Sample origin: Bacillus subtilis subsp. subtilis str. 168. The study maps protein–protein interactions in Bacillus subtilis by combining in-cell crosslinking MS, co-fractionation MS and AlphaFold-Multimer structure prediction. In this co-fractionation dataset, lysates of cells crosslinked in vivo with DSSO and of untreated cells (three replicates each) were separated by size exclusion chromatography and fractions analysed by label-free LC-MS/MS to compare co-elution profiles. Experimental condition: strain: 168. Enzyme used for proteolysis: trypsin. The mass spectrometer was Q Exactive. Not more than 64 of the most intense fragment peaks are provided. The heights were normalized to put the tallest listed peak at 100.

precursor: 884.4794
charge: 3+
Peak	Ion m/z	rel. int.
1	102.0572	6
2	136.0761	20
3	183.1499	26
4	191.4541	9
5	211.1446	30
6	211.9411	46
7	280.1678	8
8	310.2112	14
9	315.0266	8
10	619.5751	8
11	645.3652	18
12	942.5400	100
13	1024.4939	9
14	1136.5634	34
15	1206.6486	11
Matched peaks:
645.3652 y6
942.5400 y9
1206.6486 y11
1136.5634 b10
183.1499 int. LP-CO
211.1446 int. LP
310.2112 int. PIV
136.0761 immonium Y
Match: LLNDHLGEMLPIVYTPTVGTAIQR [possible]